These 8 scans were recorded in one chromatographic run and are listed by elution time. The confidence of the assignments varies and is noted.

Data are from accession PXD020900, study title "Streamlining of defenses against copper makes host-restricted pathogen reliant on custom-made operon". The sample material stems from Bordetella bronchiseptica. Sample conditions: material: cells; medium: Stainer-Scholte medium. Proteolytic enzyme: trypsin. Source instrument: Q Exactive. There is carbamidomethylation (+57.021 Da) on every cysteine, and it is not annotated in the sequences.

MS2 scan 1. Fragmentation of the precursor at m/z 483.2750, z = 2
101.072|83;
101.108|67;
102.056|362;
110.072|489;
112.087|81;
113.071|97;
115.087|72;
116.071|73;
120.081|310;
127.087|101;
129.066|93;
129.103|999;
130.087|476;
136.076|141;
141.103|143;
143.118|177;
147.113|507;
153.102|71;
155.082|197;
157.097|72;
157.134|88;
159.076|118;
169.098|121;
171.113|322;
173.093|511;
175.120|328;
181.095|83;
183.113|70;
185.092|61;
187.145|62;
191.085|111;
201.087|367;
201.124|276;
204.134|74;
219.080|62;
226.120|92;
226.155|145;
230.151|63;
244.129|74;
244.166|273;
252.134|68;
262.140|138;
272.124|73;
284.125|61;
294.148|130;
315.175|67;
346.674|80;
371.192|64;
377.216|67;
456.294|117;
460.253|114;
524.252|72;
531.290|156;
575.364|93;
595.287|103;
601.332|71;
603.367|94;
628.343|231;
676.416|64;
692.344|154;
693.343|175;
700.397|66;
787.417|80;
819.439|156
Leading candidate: RIVSFTDK
Confidence: medium, 75%
Other candidates: none found
Assignments:
- 129.103: y1-H2O+
- 147.113: y1+
- 130.087: y1-NH3+
- 120.081: F immonium
- 819.439: b7+
- 262.140: y2+
- 456.294: b4+
- 603.367: b5+
- 575.364: a5+
- 112.087: R-NH3 immonium
- 244.129: y2-H2O+
- 101.108: K immonium

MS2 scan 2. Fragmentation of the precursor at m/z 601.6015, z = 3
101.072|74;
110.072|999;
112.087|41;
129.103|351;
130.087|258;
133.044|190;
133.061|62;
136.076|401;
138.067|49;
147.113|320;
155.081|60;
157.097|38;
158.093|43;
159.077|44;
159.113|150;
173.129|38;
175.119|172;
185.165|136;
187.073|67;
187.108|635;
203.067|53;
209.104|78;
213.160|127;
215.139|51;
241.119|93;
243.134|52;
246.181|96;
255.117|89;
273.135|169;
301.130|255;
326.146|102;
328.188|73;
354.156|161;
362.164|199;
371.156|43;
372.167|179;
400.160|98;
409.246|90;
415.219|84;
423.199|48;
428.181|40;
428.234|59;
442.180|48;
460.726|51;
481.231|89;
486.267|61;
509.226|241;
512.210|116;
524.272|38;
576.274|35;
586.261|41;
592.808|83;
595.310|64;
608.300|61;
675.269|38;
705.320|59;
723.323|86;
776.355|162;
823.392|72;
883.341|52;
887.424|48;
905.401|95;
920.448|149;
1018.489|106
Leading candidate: no reliable match

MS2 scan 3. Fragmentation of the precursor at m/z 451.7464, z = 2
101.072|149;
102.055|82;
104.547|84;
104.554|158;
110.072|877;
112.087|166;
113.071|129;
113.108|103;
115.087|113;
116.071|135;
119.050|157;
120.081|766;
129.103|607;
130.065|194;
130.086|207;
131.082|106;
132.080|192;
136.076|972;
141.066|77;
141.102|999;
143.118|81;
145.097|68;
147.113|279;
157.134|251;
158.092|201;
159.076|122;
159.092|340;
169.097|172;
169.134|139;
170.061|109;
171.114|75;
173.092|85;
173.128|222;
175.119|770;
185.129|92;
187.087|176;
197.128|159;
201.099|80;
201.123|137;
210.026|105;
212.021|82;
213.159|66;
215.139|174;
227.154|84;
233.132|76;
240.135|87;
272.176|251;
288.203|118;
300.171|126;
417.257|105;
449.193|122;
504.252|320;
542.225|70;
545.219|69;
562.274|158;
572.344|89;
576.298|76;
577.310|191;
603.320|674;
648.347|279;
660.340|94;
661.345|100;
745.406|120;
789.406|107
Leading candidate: LWVGNASR
Confidence: medium, 70%
Other candidates: none found
Assignments:
- 175.119: y1+
- 603.320: y6+
- 159.092: W immonium
- 504.252: y5+
- 272.176: a2+
- 158.092: y1-NH3+
- 112.087: R-NH3 immonium
- 300.171: b2+
- 789.406: y7+

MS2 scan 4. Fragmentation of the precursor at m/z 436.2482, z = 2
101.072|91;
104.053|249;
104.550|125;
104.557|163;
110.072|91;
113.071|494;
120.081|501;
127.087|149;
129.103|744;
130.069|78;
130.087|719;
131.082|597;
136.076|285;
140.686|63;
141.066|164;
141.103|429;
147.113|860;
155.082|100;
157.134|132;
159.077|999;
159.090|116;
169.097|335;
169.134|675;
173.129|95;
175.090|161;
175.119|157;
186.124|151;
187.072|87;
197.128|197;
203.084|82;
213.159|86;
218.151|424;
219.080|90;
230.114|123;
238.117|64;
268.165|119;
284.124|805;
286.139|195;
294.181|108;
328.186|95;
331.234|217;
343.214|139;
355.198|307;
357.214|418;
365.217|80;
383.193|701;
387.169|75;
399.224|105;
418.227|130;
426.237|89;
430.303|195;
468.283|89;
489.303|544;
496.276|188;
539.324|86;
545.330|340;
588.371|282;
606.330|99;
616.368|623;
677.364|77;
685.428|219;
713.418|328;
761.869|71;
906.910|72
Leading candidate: GTPADVLAK
Confidence: high, 99%
Other candidates: none found
Modified residues: none; Calculated monoisotopic mass: 870.4811 Da; From protein: Tripartite tricarboxylate transporter family receptor (L490_0080, A0ABR4RK37)
Assignments:
- 159.077: b2+
- 147.113: y1+
- 129.103: y1-H2O+
- 130.087: y1-NH3+
- 616.368: y6+
- 131.082: a2+
- 218.151: y2+
- 357.214: y7++
- 545.330: y5+
- 713.418: y7+
- 331.234: y3+
- 430.303: y4+
- 286.139: ADV internal
- 496.276: PADVL internal
- 141.066: b2-H2O+
- 399.224: y8-NH3++
- 328.186: DVL internal
- 238.117: b3-H2O+
Further peaks fit a co-eluting peptide: DAPVAASLK, 2+, precursor 436.25. Ions: b2+ 187.072, b3+ 284.124, b4+ 383.193, y5+ 489.303, y6+ 588.371, y7+ 685.428

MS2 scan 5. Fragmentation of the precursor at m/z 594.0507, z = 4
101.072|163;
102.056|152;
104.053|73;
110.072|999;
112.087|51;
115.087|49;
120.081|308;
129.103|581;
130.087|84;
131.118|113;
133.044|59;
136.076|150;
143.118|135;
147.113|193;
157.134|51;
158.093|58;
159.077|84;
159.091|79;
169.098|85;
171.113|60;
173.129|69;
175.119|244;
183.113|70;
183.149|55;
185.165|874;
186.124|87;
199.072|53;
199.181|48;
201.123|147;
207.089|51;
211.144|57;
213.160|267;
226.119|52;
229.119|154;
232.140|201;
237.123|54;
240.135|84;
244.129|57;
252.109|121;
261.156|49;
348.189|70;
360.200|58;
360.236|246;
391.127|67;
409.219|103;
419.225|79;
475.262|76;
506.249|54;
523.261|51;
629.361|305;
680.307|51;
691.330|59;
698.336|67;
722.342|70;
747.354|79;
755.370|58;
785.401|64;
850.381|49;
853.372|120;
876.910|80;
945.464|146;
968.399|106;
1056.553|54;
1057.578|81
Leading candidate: no reliable match

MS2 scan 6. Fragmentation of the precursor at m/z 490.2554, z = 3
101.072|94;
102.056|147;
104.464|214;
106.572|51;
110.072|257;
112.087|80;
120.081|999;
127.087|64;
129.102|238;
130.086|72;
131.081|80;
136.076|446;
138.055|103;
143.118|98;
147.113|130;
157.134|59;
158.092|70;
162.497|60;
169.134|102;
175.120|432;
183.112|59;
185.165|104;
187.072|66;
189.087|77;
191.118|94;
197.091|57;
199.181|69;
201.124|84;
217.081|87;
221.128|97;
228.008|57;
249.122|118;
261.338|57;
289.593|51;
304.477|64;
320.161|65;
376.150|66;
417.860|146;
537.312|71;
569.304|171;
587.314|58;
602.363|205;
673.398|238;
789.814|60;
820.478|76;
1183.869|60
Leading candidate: unassigned

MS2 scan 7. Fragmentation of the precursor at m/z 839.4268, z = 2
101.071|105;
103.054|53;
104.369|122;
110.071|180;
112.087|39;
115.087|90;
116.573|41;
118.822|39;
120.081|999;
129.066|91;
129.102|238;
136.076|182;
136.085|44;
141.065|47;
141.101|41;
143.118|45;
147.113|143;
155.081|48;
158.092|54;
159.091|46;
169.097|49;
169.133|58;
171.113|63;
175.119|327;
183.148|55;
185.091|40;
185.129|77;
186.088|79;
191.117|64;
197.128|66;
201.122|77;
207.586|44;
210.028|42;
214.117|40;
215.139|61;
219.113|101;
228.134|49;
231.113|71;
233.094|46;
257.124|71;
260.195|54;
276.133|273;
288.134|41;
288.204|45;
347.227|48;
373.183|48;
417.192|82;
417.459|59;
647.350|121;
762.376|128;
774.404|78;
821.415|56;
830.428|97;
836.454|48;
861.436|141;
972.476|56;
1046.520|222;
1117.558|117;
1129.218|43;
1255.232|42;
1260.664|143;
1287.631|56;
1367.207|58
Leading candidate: no reliable match

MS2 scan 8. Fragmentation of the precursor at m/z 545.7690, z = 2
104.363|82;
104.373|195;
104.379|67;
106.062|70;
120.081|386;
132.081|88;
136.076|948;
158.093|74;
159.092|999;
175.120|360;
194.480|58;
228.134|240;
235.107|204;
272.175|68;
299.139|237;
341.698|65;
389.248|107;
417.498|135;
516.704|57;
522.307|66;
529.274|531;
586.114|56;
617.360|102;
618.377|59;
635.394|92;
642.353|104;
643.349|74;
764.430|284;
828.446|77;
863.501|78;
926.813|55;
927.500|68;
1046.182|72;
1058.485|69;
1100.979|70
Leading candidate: DFWIPAADR
Confidence: medium, 75%
Other candidates: none found
Assignments:
- 159.092: W immonium
- 529.274: y5+
- 120.081: F immonium
- 175.120: y1+
- 235.107: a2+
- 642.353: y6+
- 828.446: y7+
- 158.093: y1-NH3+
Further peaks fit a co-eluting peptide: AGVVFLDTLR, 2+, precursor 545.82. Ions: b3+ 228.134, y3+ 389.248, y5+ 617.360, y6+ 764.430, y7+ 863.501